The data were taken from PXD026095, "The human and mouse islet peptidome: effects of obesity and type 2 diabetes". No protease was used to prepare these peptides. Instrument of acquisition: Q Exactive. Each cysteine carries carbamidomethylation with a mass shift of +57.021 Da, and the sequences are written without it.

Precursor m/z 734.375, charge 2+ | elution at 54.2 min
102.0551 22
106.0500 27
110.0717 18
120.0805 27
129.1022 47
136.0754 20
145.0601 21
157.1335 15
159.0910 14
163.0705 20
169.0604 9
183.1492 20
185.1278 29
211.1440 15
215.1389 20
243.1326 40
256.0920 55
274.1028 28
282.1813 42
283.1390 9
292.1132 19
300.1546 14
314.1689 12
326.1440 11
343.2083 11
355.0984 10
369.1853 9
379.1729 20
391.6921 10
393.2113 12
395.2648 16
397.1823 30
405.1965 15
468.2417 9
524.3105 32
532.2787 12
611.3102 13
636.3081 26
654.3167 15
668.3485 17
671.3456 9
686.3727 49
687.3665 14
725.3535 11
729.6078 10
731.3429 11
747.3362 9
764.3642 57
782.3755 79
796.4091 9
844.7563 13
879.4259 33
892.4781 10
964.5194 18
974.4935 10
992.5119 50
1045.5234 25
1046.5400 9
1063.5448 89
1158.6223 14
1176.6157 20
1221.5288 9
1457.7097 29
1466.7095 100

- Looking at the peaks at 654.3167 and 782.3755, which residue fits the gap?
  Gap of 128.0588 observed, consistent with residue mass 128.0586 for glutamine (Q).

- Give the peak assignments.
  y1+ at 106.0500; y2+ at 163.0705; y3+ at 292.1132; y4+ at 405.1965; y7+ at 686.3727; b5+ at 326.1440; b6+ at 397.1823; b9+ at 654.3167; b10+ at 782.3755; b11+ at 879.4259; b12+ at 992.5119; b13+ at 1063.5448; b14+ at 1176.6157; y2-H2O+ at 145.0601; y3-H2O+ at 274.1028; y7-H2O+ at 668.3485; y8-H2O+ at 796.4091; b6-H2O+ at 379.1729; b9-H2O+ at 636.3081; b10-H2O+ at 764.3642; b12-H2O+ at 974.4935; b13-H2O+ at 1045.5234; b14-H2O+ at 1158.6223; a6+ at 369.1853; a12+ at 964.5194; internal LA-CO at 157.1335; internal PL-CO at 183.1492; internal LA at 185.1278; internal PL at 211.1440; internal LE-CO at 215.1389; internal LE at 243.1326; internal PLA at 282.1813; internal GPGA at 283.1390; internal LEG at 300.1546; internal ALE at 314.1689; internal PLAL at 395.2648; E immonium at 102.0551

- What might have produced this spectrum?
  GGGPGAGSLQPLALEGS
Reliability: 99%
Next best: -

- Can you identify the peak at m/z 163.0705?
  m/z 163.0705 is assigned as y2+, that is, the last 2 residues (GS), charge 1+.

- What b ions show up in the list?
  b5, b6, b9, b10, b11, b12, b13 and b14.

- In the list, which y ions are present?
  y1, y2, y3, y4 and y7.

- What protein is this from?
  Insulin (INS, P01308, Homo sapiens), residues 69 to 85.